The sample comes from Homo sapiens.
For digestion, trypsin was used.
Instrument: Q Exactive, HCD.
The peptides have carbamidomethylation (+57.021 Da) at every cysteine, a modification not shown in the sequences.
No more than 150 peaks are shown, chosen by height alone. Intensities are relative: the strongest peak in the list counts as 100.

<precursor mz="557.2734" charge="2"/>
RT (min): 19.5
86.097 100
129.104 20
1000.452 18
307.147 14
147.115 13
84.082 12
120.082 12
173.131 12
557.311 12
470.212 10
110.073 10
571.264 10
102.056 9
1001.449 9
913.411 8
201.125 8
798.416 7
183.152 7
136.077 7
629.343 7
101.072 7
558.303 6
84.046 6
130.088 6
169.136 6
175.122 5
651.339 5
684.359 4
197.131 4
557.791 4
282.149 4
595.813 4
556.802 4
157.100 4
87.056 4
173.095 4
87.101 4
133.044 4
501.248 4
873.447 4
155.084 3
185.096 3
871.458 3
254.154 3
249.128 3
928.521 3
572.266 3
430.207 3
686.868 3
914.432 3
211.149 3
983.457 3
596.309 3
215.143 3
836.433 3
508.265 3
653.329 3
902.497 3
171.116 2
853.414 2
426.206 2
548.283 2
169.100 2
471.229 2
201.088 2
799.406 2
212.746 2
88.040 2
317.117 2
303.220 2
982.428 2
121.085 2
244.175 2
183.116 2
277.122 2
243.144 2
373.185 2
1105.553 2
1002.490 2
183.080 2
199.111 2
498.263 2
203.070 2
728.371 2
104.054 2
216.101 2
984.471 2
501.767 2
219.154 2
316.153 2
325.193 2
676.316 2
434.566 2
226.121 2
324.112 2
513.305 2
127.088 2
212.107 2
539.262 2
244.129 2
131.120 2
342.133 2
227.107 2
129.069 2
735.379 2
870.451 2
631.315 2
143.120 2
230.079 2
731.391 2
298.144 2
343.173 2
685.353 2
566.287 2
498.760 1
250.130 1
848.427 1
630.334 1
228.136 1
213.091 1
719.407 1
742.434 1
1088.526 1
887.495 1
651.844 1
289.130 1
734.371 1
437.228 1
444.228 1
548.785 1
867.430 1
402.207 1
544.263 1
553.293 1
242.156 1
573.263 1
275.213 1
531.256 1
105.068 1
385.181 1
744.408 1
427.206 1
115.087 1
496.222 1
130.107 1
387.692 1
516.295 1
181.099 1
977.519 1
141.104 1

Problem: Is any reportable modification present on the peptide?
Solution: Modifications to report: none.

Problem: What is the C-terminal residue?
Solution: Lysine, written K.

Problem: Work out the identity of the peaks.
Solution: 147.115: y1, 307.147: y2, 470.212: y3, 571.264: y4, 913.411: y7, 1000.452: y8, 201.125: b2, 316.153: b3, 129.104: y1-H2O, 130.088: y1-NH3, 982.428: y8-H2O, 183.116: b2-H2O, 298.144: b3-H2O, 173.131: a2, 197.131: LT-H2O internal, 203.070: SD internal, 215.143: LT internal, 228.136: NL internal, 230.079: DN internal, 84.082: immonium K-NH3, 86.097: immonium L/I, 87.056: immonium N, 88.040: immonium D, 133.044: immonium C(cam), 136.077: immonium Y, 87.101: immonium L/I isotope, 130.107: y1-H2O isotope, 572.266: y4 isotope, 1001.449: y8 isotope

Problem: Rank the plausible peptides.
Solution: ISDNLTYCK [99%]

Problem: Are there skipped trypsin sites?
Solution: No, none.